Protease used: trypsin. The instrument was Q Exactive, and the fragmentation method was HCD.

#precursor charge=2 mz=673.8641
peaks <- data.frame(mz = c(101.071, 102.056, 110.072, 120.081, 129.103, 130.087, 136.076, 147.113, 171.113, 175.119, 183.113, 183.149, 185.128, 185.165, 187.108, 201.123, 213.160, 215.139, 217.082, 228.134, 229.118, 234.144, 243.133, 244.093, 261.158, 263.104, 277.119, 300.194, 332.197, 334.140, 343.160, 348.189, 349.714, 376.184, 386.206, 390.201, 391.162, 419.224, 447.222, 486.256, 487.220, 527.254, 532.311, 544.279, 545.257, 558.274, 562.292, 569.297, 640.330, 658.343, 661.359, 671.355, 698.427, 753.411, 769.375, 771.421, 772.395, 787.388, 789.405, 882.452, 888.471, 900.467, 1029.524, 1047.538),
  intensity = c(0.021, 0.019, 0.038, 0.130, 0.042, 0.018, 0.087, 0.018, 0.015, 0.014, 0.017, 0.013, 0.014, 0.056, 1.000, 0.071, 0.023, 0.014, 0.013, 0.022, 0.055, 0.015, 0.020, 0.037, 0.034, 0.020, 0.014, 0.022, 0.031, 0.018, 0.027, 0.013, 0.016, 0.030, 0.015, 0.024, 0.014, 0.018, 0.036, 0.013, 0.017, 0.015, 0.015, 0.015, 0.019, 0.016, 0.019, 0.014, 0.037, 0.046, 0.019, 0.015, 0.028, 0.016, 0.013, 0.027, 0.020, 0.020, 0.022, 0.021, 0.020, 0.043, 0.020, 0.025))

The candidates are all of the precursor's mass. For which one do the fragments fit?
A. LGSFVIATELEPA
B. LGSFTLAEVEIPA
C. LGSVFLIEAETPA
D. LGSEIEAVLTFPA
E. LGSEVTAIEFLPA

E, which is LGSEVTAIEFLPA. Totals of matched b and y ions: 3 for A, 4 for B, 2 for C, 2 for D and 8 for E.

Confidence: very high, 99%
Ion assignments: 102.056 -> imm E, 120.081 -> imm F, 171.113 -> b_2, 183.113 -> internal-VT-H2O, 185.128 -> internal-AI, 187.108 -> y_2, 201.123 -> internal-VT, 215.139 -> internal-IE-CO, 217.082 -> internal-SE, 229.118 -> internal-EV, 243.133 -> internal-IE, 261.158 -> internal-FL, 277.119 -> internal-EF, 300.194 -> y_3, 390.201 -> internal-IEF, 486.256 -> b_5, 569.297 -> b_6-H2O, 640.330 -> b_7-H2O, 658.343 -> b_7, 753.411 -> b_8-H2O, 771.421 -> b_8, 882.452 -> b_9-H2O, 900.467 -> b_9, 1029.524 -> b_10-H2O, 1047.538 -> b_10